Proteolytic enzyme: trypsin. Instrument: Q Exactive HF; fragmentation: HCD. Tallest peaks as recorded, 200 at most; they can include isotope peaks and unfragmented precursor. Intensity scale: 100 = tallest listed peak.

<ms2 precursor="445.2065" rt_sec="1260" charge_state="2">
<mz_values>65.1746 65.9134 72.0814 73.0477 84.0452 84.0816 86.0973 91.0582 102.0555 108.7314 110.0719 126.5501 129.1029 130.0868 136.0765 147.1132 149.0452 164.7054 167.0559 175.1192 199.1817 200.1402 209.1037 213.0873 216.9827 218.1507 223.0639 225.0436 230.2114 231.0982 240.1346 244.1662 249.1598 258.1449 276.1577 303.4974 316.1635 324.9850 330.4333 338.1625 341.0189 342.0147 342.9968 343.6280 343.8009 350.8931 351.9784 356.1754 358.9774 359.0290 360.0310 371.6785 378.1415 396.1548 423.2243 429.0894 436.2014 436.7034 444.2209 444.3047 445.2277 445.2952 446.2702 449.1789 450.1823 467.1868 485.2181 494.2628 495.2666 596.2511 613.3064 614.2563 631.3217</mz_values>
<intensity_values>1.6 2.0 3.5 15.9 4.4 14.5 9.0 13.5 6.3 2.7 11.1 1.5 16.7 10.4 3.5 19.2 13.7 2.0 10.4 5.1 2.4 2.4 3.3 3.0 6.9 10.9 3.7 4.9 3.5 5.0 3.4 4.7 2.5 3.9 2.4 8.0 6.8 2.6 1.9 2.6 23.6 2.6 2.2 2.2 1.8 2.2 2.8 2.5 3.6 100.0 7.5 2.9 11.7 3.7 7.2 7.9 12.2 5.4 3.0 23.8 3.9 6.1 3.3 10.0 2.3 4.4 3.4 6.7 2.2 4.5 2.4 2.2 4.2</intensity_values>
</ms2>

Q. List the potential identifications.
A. EEHAFEK
Confidence in the match: 99%
Runners-up: none close

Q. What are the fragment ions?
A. 147.1132 is y1 | 276.1577 is y2 | 423.2243 is y3 | 494.2628 is y4 | 631.3217 is y5 | 316.1635 is y5(2+) | 396.1548 is b3 | 467.1868 is b4 | 614.2563 is b5 | 129.1029 is y1-H2O | 130.0868 is y1-NH3 | 258.1449 is y2-H2O | 613.3064 is y5-H2O | 371.6785 is y6-H2O(2+) | 378.1415 is b3-H2O | 449.1789 is b4-H2O | 596.2511 is b5-H2O | 102.0555 is a1 | 231.0982 is a2 | 436.2014 is parent-H2O(2+) | 356.1754 is int(HAF) | 485.2181 is int(EHAF) | 84.0452 is Imm-E-H2O | 84.0816 is Imm-K-NH3 | 110.0719 is Imm-H | 436.7034 is parent-H2O(2+) 13C | 450.1823 is b4-H2O 13C | 495.2666 is y4 13C

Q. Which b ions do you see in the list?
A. b3, b4 and b5.

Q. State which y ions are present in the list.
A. y1, y2, y3, y4 and y5.

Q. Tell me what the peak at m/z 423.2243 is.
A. The annotation at m/z 423.2243 is y3, which stands for the last 3 residues (FEK), charge 1+.